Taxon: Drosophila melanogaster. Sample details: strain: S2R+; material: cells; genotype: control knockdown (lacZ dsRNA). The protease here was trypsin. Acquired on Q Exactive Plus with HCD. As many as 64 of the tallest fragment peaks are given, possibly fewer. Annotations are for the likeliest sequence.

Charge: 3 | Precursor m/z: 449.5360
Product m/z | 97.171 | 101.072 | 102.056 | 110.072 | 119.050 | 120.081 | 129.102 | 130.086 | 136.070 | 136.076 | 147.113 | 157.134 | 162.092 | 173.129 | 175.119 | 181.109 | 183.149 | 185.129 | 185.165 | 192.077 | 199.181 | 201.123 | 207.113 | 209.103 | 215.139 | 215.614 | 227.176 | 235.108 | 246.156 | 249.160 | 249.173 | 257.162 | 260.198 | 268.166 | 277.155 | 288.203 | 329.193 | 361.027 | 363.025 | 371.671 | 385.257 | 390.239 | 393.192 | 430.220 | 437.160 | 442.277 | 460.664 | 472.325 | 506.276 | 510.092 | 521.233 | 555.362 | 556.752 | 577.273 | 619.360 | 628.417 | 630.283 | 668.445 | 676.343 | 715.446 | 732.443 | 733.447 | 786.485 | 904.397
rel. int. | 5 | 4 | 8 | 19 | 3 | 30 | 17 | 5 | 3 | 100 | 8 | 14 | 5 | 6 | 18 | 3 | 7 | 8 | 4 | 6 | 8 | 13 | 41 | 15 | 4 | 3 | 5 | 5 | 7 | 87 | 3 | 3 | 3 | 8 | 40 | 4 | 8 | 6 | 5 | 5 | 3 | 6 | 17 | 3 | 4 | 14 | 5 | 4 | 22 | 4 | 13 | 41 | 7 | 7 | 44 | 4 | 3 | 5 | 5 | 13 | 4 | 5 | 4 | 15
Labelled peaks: y1 175.119, y2 246.156, y4 577.273, y5 676.343, y6 904.397, y7^2+ 521.233, y8^2+ 556.752, y9^2+ 630.283, b2 235.108, y3-H2O 430.220, a2 207.113, int AHC[+125.0477] 437.160, Imm-E 102.056, Imm-H 110.072, Imm-F 120.081
Top hit: SFAHC[+125.0477]VEW[+15.9949]AR
Probability correct: 75%
Competing matches: anything else, probability 25%